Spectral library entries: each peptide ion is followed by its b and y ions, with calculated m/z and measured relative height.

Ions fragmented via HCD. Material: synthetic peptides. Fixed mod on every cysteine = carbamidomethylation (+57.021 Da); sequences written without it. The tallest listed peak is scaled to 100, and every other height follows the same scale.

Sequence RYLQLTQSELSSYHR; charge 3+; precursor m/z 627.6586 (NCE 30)
175.1190:15.5 y(1)
238.1242:1.0 y(3)²⁺
281.1608:12.4 b(4)²⁺
281.6403:3.1 y(4)²⁺
312.1779:5.2 y(2)
320.1717:2.1 b(2)
325.1562:11.3 y(5)²⁺
337.7029:4.1 b(5)²⁺
381.6983:11.3 y(6)²⁺
388.2267:18.6 b(6)²⁺
433.2558:14.4 b(3)
446.2196:2.1 y(7)²⁺
475.2412:11.3 y(3)
489.7356:9.3 y(8)²⁺
495.7720:13.4 b(8)²⁺
553.7649:2.1 y(9)²⁺
560.2933:3.1 b(9)²⁺
561.3143:54.6 b(4)
562.2732:32.0 y(4)
604.2888:5.2 y(10)²⁺
649.3052:100.0 y(5)
660.3513:1.0 b(11)²⁺
674.3984:52.6 b(5)
762.3893:62.9 y(6)
775.4461:33.0 b(6)
891.4319:28.9 y(7)
903.5047:19.6 b(7)
978.4639:53.6 y(8)
990.5367:9.3 b(8)
1106.5225:15.5 y(9)
1119.5793:29.9 b(9)
1207.5702:5.2 y(10)
1232.6633:2.1 b(10)

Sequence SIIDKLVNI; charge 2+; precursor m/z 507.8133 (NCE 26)
132.1019:8.0 y(1)
201.1234:42.0 b(2)
246.1448:14.0 y(2)
314.2074:4.0 b(3)
345.2133:2.0 y(3)
407.7553:7.0 y(7)²⁺
429.2344:1.0 b(4)
442.2660:1.0 b(8)²⁺
458.2973:2.0 y(4)
557.3293:2.0 b(5)
586.3923:4.0 y(5)
670.4134:6.0 b(6)
701.4192:30.0 y(6)
769.4818:15.0 b(7)
814.5033:100.0 y(7)
883.5247:10.0 b(8)

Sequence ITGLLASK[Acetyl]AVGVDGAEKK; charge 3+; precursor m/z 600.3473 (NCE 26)
147.1128:2.0 y(1)
215.1390:17.0 b(2)
272.1605:6.0 b(3)
275.2078:3.0 y(2)
385.2445:5.0 b(4)
402.2165:1.0 y(8)²⁺
451.7507:2.0 y(9)²⁺
498.3286:1.0 b(5)
532.3090:4.0 y(5)
572.3220:2.0 y(11)²⁺
615.8381:9.0 y(12)²⁺
647.3359:4.0 y(6)
651.3566:26.0 y(13)²⁺
707.8986:37.0 y(14)²⁺
746.4043:1.0 y(7)
764.4407:7.0 y(15)²⁺
792.9514:100.0 y(16)²⁺
803.4258:14.0 y(8)
826.5033:1.0 b(8)
843.4753:66.0 y(17)²⁺
897.5404:2.0 b(9)
902.4942:6.0 y(9)
973.5313:7.0 y(10)
1143.6368:1.0 y(11)
1230.6688:3.0 y(12)
1301.7059:3.0 y(13)

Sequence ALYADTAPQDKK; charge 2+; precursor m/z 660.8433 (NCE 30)
147.1128:8.0 y(1)
185.1284:41.0 b(2)
275.2078:23.0 y(2)
348.1918:44.0 b(3)
390.2347:8.0 y(3)
394.2191:2.0 y(7)²⁺
419.2289:9.0 b(4)
451.7325:8.0 y(8)²⁺
487.2511:20.0 y(9)²⁺
518.2933:2.0 y(4)
534.2559:6.0 b(5)
568.7828:100.0 y(10)²⁺
615.3461:80.0 y(5)
625.3248:15.0 y(11)²⁺
635.3035:6.0 b(6)
686.3832:29.0 y(6)
706.3406:6.0 b(7)
787.4308:42.0 y(7)
902.4578:65.0 y(8)
973.4949:71.0 y(9)
1046.4789:2.0 b(10)
1136.5582:48.0 y(10)

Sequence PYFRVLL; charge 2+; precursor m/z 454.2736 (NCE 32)
132.1019:6.0 y(1)
245.1860:2.0 y(2)
261.1234:6.0 b(2)
282.6501:10.0 b(4)²⁺
332.1843:7.0 b(5)²⁺
388.7263:3.0 b(6)²⁺
500.3555:5.0 y(4)
564.2929:7.0 b(4)
647.4239:71.0 y(5)
663.3613:8.0 b(5)
776.4454:5.0 b(6)
810.4872:100.0 y(6)

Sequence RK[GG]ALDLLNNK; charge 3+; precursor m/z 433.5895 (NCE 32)
147.1128:10.0 y(1)
235.6453:3.0 b(3)²⁺
244.6450:3.0 y(4)²⁺
261.1557:38.0 y(2)
292.1874:3.0 b(4)²⁺
301.1870:5.0 y(5)²⁺
349.7008:6.0 b(5)²⁺
375.1987:72.0 y(3)
399.2463:8.0 b(2)
406.2429:2.0 b(6)²⁺
470.2834:31.0 b(3)
488.2827:100.0 y(4)
583.3674:23.0 b(4)
601.3668:43.0 y(5)
698.3944:94.0 b(5)
716.3937:47.0 y(6)
811.4785:16.0 b(6)
829.4778:4.0 y(7)
924.5625:3.0 b(7)

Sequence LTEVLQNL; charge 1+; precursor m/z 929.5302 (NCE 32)
132.1019:11.0 y(1)
215.1390:26.0 b(2)
246.1448:23.0 y(2)
344.1816:84.0 b(3)
374.2034:21.0 y(3)
443.2500:100.0 b(4)
556.3341:23.0 b(5)
586.3559:7.0 y(5)

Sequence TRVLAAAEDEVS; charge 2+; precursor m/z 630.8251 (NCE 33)
106.0499:3.0 y(1)
205.1183:20.0 y(2)
258.1561:2.0 b(2)
306.6950:2.0 b(6)²⁺
342.2136:5.0 b(7)²⁺
357.2245:2.0 b(3)
406.7349:6.0 b(8)²⁺
464.2484:8.0 b(9)²⁺
470.3085:10.0 b(4)
528.7697:2.0 b(10)²⁺
541.3456:13.0 b(5)
612.3828:27.0 b(6)
683.4199:30.0 b(7)
812.4625:27.0 b(8)
927.4894:47.0 b(9)
1056.5320:100.0 b(10)
1155.6005:1.0 b(11)

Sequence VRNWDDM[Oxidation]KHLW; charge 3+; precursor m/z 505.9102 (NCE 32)
205.0972:100.0 y(1)
256.1768:14.1 b(2)
278.6532:3.1 b(4)²⁺
318.1812:26.6 y(2)
336.1666:7.8 b(5)²⁺
365.6889:23.4 y(5)²⁺
370.2197:23.4 b(3)
393.6801:6.2 b(6)²⁺
423.2024:10.9 y(6)²⁺
455.2401:20.3 y(3)
556.2991:17.2 b(4)
583.3351:15.6 y(4)
599.7747:21.9 b(9)²⁺
656.3168:34.4 b(10)²⁺
671.3260:78.1 b(5)
730.3705:9.4 y(5)
786.3529:93.8 b(6)
845.3975:7.8 y(6)
933.3883:6.2 b(7)
1061.4833:18.8 b(8)

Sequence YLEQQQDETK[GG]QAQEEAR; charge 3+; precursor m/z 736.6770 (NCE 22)
175.1190:3.0 y(1)
246.1561:4.0 y(2)
277.1547:33.0 b(2)
316.6536:2.0 y(5)²⁺
375.1987:4.0 y(3)
406.1973:10.0 b(3)
416.2014:3.0 y(7)²⁺
504.2412:11.0 y(4)
534.2559:9.0 b(4)
537.2703:10.0 y(8)²⁺
587.7942:8.0 y(9)²⁺
632.2998:21.0 y(5)
652.3155:7.0 y(10)²⁺
662.3144:7.0 b(5)
689.3177:8.0 b(10)²⁺
703.3369:27.0 y(6)
709.8290:15.0 y(11)²⁺
753.3470:12.0 b(11)²⁺
773.8582:16.0 y(12)²⁺
788.8655:9.0 b(12)²⁺
790.3730:5.0 b(6)
831.3955:21.0 y(7)
837.8875:21.0 y(13)²⁺
852.8948:4.0 b(13)²⁺
901.9168:28.0 y(14)²⁺
905.4000:4.0 b(7)
966.4381:100.0 y(15)²⁺
1017.4560:3.0 b(16)²⁺
1022.9802:10.0 y(16)²⁺
1034.4425:6.0 b(8)
1073.5334:2.0 y(8)
1135.4902:4.0 b(9)
1174.5811:3.0 y(9)

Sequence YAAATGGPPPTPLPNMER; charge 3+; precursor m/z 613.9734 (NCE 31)
175.1190:16.0 y(1)
235.1077:32.0 b(2)
304.1616:2.0 y(2)
306.1448:7.0 b(3)
323.6525:22.0 y(5)²⁺
380.1945:5.0 y(6)²⁺
428.7209:8.0 y(7)²⁺
435.2020:2.0 y(3)
549.2449:5.0 y(4)
576.2975:5.0 y(10)²⁺
592.2725:7.0 b(7)
646.2977:100.0 y(5)
689.3253:6.0 b(8)
759.3818:11.0 y(6)
803.4063:2.0 y(16)²⁺
856.4346:69.0 y(7)
957.4822:7.0 y(8)
1054.5350:9.0 y(9)
1151.5878:2.0 y(10)

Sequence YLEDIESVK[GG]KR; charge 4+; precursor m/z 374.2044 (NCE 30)
175.1190:39.0 y(1)
273.1795:15.0 y(3)²⁺
277.1547:67.0 b(2)
303.2139:46.0 y(2)
322.7137:23.0 y(4)²⁺
366.2298:100.0 y(5)²⁺
406.1973:18.0 b(3)
430.7511:53.0 y(6)²⁺
487.2931:10.0 y(7)²⁺
521.2242:52.0 b(4)
544.8066:10.0 y(8)²⁺
545.3518:76.0 y(3)
609.3279:8.0 y(9)²⁺
644.4202:15.0 y(4)
731.4523:19.0 y(5)
860.4948:9.0 y(6)

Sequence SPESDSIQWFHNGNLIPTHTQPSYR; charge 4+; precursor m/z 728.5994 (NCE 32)
175.1190:9.0 y(1)
185.0921:38.0 b(2)
314.1347:22.0 b(3)
401.1667:3.0 b(4)
444.7198:18.0 y(7)²⁺
495.2436:4.0 y(8)²⁺
516.1936:7.0 b(5)
522.2671:28.0 y(4)
543.7700:58.0 y(9)²⁺
578.9605:5.0 y(15)³⁺
600.3120:5.0 y(10)²⁺
603.2256:4.0 b(6)
627.9833:2.0 y(16)³⁺
650.3256:16.0 y(5)
732.6960:4.0 y(18)³⁺
742.3862:5.0 y(13)²⁺
751.3734:35.0 y(6)
799.4077:13.0 y(14)²⁺
800.3448:9.0 b(14)²⁺
837.7437:4.0 y(21)³⁺
844.3683:3.0 b(8)
856.8868:5.0 b(15)²⁺
866.7543:13.0 y(22)³⁺
867.9371:14.0 y(15)²⁺
888.4323:12.0 y(7)
909.7685:6.0 y(23)³⁺
941.4714:8.0 y(16)²⁺
989.4799:10.0 y(8)
1034.5110:7.0 y(17)²⁺
1086.5327:100.0 y(9)
1098.5403:5.0 y(18)²⁺
1198.5984:4.0 y(20)²⁺
1199.6167:3.0 y(10)
1426.7438:2.0 y(12)